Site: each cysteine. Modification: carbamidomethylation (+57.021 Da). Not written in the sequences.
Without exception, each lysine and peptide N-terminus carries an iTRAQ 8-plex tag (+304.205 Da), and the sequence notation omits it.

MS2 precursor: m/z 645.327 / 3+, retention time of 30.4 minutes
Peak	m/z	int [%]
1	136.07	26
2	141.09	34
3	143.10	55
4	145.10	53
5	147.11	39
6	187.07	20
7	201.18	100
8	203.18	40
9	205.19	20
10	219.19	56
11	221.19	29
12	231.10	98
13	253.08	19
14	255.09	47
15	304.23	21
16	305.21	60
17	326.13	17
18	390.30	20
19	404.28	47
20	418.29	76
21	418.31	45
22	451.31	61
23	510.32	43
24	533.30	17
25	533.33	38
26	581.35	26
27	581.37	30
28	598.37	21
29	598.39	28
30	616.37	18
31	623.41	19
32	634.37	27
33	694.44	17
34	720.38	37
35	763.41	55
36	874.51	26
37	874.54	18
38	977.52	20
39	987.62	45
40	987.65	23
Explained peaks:
231.10  y2+ +PD
404.28  b1+ +V
533.33  b2+ +E
634.37  b3+ +T
763.41  b4+ +E
977.52  b6+ +VD
616.37  b3-H2O+
305.21  tag ion
Proposed peptides:
* VETEVDADGEQILPD: very likely
Modifications: only the fixed ones
Chemical formula: C75[13C]7H132N19[15N]O33
Explained intensity: 24%
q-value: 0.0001
Protein: T-complex protein 1 subunit gamma (Ahy_B09g097473, A0A444XPS3)
Residues: 543-557
Measured neutral mass: 1932.959 Da

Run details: The sample was obtained from Arachis hypogaea. The sample: run type: fraction series; material: shell; extract: high-pH reversed-phase peptide fraction; itraq channels: mixed treatment conditions. Digestion of the proteins employed trypsin. MS used: TripleTOF 5600.